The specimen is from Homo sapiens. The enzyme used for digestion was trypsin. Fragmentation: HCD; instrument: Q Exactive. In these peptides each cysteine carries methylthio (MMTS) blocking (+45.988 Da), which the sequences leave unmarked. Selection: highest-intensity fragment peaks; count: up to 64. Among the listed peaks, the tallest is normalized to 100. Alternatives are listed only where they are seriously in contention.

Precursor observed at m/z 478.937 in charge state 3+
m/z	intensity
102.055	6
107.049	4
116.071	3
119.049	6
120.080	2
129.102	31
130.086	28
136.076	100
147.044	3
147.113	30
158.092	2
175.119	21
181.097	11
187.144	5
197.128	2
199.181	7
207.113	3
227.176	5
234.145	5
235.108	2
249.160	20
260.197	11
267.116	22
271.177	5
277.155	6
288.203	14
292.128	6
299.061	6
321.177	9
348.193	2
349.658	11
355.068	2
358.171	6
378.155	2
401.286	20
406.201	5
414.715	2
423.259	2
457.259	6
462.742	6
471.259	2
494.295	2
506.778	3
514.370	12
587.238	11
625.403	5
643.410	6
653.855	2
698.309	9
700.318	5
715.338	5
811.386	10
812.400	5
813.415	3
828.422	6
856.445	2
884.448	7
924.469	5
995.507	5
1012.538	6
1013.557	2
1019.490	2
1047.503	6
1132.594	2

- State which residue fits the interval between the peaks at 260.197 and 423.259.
  That is a gap of 163.062, so it matches tyrosine (Y) (residue mass 163.063).

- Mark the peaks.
  y1 +K 147.113, y2 +L 260.197, y3 +Y 423.259, y4 +A 494.295, y11^2+ 653.855, b6 715.338, b6^2+ 358.171, b7 +L 828.422, b7^2+ 414.715, b9 +IA 1012.538, b9^2+ 506.778, y1-18 129.102, y1-17 130.086, b6-17 698.309, b6-17^2+ 349.658, b7-17 811.386, b7-17^2+ 406.201, b8-17 924.469, b8-17^2+ 462.742, b9-17 995.507, LI-28 internal 199.181, AY-28 internal 207.113, LI internal 227.176, AY internal 235.108, YL-28 internal 249.160, YL internal 277.155, IAY internal 348.193, E immonium 102.055, Y immonium 136.076

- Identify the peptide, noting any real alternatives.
  1) KGEREDLIAYLK	very high

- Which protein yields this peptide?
  Cytochrome c (CYCS, P62894, Bos taurus), residues 89 to 100.

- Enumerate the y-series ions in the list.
  y1, y2, y3, y4 and y11.